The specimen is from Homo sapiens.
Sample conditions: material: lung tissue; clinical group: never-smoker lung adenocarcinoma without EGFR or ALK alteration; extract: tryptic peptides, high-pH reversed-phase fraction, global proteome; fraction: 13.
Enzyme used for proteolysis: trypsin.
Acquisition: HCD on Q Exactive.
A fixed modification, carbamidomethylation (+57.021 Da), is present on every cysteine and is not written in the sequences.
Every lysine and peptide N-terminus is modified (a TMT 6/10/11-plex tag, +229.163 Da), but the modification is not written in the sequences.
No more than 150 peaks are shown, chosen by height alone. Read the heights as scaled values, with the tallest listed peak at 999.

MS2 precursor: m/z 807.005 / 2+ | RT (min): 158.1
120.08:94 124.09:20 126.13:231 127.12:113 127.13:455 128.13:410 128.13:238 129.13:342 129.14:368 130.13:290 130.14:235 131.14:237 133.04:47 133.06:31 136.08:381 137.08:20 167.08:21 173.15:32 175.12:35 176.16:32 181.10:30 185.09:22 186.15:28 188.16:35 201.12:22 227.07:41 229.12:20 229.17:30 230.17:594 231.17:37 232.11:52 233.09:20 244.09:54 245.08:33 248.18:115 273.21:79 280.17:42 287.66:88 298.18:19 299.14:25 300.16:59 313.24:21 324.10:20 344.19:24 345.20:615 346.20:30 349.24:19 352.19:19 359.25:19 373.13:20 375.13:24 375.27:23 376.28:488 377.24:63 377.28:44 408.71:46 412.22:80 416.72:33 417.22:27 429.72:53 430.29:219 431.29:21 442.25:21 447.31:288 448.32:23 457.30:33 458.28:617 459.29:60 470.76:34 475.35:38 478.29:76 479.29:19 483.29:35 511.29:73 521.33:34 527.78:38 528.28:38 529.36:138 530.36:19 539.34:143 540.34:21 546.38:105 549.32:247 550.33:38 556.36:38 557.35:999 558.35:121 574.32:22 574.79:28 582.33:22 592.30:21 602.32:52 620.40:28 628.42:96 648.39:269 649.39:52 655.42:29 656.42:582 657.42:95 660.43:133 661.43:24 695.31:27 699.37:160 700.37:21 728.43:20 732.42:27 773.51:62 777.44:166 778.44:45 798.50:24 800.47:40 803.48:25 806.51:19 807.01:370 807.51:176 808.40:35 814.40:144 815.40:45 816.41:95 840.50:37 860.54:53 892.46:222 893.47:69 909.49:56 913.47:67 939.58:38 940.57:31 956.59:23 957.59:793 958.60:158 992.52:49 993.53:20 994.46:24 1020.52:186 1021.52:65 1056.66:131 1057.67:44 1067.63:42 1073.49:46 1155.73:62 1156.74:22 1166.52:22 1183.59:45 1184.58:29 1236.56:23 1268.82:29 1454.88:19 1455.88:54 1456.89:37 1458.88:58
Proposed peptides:
* DIVVPSLNVAK, 99%
Molecular formula: C68[13C]8H131N15[15N]2O20 | Bond coverage: 10 of 10 | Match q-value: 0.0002 | From protein: Exocyst complex component 3 (EXOC3, O60645)
Fragment annotation: reporter ion 126.13, reporter ion 127.12, reporter ion 127.13, reporter ion 128.13, reporter ion 128.13, reporter ion 129.13, reporter ion 129.14, reporter ion 130.13, reporter ion 130.14, reporter ion 131.14, internal PS-18 167.08, internal PS 185.09, internal SL 201.12, cleaved tag 230.17, cleaved tag+i 231.17, internal PSL-18 280.17, internal PSL 298.18, b1 345.20, b1+i 346.20, y1-17 359.25, y1 376.28, y1+i 377.28, internal PSLN 412.22, a2 430.29, a2+i 431.29, y2 447.31, y2+i 448.32, b2 458.28, b2+i 459.29, internal PSLNV 511.29, a3 529.36, a3+i 530.36, b3-18 539.34, b3-18+i 540.34, y3 546.38, b3 557.35, b3+i 558.35, internal PSLNVA 582.33, a4 628.42, b4 656.42, b4+i 657.42, y4 660.43, y4+i 661.43, y5 773.51, prec-17^2 798.50, prec^2 807.01, prec^2+i 807.51, b6 840.50, y6 860.54, y7-18 939.58, y7-17 940.57, y7 957.59, y7+i 958.60, y8 1056.66, y8+i 1057.67, b8 1067.63, y9 1155.73, y9+i 1156.74, y10 1268.82